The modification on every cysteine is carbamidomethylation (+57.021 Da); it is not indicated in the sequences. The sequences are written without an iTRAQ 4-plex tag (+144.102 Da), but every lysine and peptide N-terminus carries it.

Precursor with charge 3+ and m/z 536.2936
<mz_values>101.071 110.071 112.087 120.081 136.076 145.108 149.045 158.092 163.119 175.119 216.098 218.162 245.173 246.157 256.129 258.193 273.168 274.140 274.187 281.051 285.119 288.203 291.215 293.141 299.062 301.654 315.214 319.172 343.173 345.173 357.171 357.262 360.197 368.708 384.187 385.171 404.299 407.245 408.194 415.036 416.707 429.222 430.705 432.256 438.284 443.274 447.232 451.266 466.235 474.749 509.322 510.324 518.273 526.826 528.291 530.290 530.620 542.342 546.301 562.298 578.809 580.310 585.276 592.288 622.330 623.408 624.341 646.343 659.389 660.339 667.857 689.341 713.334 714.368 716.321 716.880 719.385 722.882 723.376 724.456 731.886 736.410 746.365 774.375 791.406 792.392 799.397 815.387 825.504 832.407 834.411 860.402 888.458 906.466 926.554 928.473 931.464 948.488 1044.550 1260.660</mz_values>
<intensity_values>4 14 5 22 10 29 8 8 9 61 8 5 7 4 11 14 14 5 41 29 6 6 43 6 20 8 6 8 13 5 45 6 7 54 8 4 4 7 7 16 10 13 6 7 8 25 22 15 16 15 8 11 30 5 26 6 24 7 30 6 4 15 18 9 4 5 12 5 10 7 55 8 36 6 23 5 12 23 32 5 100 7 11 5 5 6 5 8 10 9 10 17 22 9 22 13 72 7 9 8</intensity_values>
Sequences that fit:
1. QSSVIPDREYLR 0.99
Mods: only the fixed ones | Elemental formula: C67[13C]3H115N20[15N]O22 | Precursor mass error: -0.4 ppm | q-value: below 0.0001 | Measured neutral mass: 1605.859 Da | Residues whose order the peaks leave open: P6-D7
Marked peaks: 101.071: Imm-Q, 112.087: Imm-R-17, 136.076: Imm-Y, 145.108: whole tag, 158.092: y1-17, 175.119: y1, 245.173: a1, 256.129: internal SSV-18, 273.168: b1, 274.140: internal SSV, 288.203: y2, 343.173: b2-17, 360.197: b2, 368.708: y5^2, 429.222: b3-18, 447.232: b3, 451.266: y3, 466.235: y7-17^2, 474.749: y7^2, 528.291: b4-18, 530.290: precursor-18^3, 530.620: precursor-17^3, 546.301: b4, 562.298: y4-18, 578.809: b9^2, 580.310: y4, 624.341: y10^2, 659.389: b5, 660.339: b10^2, 667.857: y11^2, 716.880: b11^2, 719.385: y5-17, 736.410: y5, 774.375: internal PDREYL, 834.411: y6-17, 931.464: y7-17, 948.488: y7, 1044.550: y8-17

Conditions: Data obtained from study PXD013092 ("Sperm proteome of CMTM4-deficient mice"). This one is from Mus musculus. Sample details: material: sperm; itraq mix: Cmtm4 knockout and wild type. Digestion enzyme: trypsin. Acquisition was done on Q Exactive.